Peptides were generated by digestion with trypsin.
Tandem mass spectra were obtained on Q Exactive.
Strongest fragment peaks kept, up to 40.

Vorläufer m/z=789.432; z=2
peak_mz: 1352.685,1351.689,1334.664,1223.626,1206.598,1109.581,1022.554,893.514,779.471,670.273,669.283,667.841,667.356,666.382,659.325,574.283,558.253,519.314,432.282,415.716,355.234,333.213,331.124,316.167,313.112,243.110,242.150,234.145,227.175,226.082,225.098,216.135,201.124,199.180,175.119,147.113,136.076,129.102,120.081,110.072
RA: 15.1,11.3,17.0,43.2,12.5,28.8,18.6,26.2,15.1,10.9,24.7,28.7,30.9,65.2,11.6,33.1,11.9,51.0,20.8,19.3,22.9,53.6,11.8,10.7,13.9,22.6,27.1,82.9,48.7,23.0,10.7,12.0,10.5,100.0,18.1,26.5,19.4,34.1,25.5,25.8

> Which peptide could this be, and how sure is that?
LLQNSENIFSVVSK
P(correct): 99%

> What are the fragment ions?
120.081,Imm-F
129.102,y1-H2O
147.113,y1
199.180,a2
216.135,y2-H2O
227.175,b2
234.145,y2
242.150,LQ internal
243.110,QN internal
313.112,NSE-H2O internal
331.124,NSE internal
333.213,y3
355.234,b3
432.282,y4
519.314,y5
666.382,y6
779.471,y7
893.514,y8
1022.554,y9
1109.581,y10
1206.598,y11-NH3
1223.626,y11
1334.664,y12-NH3
1351.689,y12
1352.685,y12 isotope

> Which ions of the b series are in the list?
b2 and b3.

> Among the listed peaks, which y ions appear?
y1, y2, y3, y4, y5, y6, y7, y8, y9, y10, y11 and y12.

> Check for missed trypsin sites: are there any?
It has none.